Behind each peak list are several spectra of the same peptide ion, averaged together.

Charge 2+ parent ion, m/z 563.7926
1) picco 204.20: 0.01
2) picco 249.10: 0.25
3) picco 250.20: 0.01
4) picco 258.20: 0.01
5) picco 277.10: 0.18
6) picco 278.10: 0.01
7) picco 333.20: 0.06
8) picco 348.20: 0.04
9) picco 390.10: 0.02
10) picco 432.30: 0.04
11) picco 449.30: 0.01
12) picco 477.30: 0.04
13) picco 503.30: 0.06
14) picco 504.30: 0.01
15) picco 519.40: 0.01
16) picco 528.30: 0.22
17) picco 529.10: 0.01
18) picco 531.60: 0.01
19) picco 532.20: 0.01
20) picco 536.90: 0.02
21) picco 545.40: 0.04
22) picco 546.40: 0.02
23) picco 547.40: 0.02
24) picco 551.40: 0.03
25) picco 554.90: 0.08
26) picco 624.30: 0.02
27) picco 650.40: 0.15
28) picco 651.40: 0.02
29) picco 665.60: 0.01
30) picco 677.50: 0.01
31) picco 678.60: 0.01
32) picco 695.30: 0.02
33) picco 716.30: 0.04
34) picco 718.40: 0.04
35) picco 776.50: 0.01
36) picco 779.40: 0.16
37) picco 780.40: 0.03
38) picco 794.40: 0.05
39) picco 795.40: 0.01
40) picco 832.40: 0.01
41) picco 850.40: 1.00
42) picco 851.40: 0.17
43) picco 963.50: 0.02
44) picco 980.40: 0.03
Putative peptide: YLAEFAVGEK
Conf.: 99%
Theoretical neutral mass: 1125.5706 Da; Matched intensity: 74%; Protein match: Checkpoint signal transducer rad24 (rad24, P42656); Residues: 133-142; Taxon: Schizosaccharomyces pombe; Order taken from the database: G8-E9
Matched peaks:
a2 249.10
b2 277.10
y3 333.20
b3 348.20
y4 432.30
b4 477.30
y5 503.30
y5 iso1 504.30
precursor-H2O++ 554.90
b5 624.30
y6 650.40
y6 iso1 651.40
b6 695.30
y7 779.40
y7 iso1 780.40
b7 794.40
b7 iso1 795.40
y8 850.40
y9 963.50
b9 980.40

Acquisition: The biological source of the sample is Schizosaccharomyces pombe. Fragmentation mode: CID. Fragment masses are of low resolution, good to about 0.5 m/z.